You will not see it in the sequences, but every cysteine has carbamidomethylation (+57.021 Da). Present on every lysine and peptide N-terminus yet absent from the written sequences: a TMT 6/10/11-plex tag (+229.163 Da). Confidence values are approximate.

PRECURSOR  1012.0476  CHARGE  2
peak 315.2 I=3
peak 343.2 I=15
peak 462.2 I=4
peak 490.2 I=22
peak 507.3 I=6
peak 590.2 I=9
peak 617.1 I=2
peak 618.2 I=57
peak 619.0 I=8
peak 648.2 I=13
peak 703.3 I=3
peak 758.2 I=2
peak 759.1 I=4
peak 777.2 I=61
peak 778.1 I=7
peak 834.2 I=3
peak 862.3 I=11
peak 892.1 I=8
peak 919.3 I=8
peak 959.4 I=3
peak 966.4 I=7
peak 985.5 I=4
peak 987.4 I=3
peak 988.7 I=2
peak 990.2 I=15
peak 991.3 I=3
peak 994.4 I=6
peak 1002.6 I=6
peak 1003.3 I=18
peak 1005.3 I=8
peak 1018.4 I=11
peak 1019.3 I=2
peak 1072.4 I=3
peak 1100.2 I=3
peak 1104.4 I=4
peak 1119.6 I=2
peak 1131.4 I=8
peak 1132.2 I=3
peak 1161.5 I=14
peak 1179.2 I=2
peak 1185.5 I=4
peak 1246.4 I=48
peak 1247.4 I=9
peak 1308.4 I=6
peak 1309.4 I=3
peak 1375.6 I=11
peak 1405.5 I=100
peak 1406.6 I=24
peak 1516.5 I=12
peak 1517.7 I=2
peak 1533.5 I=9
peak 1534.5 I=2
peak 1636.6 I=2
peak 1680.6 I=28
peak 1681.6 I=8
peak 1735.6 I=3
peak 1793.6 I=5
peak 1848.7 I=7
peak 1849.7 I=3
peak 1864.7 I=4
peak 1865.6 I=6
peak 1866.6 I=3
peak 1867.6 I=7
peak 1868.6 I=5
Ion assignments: 343.2 b1, 462.2 a2, 490.2 b2, 590.2 a3, 618.2 b3, 619.0 b3 13C, 648.2 y5, 703.3 y12++, 758.2 y13-H2O++, 777.2 y6, 778.1 y6 13C, 834.2 a5, 862.3 b5, 892.1 y7, 919.3 b6, 987.4 y8-H2O, 1005.3 y8, 1018.4 b7, 1019.3 b7 13C, 1104.4 y9, 1131.4 b8, 1161.5 y10, 1246.4 b9, 1247.4 b9 13C, 1308.4 y11, 1309.4 y11 13C, 1375.6 b10, 1405.5 y12, 1406.6 y12 13C, 1516.5 y13-NH3, 1533.5 y13, 1534.5 y13 13C, 1636.6 b12, 1680.6 y14, 1681.6 y14 13C, 1735.6 b13, 1848.7 b14, 1849.7 b14 13C
Match: LFQPFGVIDECTVLR
Confidence in the match: almost certain, 99%
Not ruled out: -
Modified residues: only the fixed ones | Chemical formula: C90[13C]4H148N21[15N]O25S | Calculated monoisotopic mass: 2022.0811 Da | Precursor error: -0.2 ppm | Explained intensity: 81% | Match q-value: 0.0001 | Source protein: CUGBP, Elav-like family member 5 (Celf5, A0A5F8MPH2)

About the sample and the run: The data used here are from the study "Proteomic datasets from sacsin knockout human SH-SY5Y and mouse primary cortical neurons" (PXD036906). The sample comes from Mus musculus. Cleaved with trypsin. MS/MS fragmentation: CID. Fragment masses are of low resolution, good to about 0.5 m/z.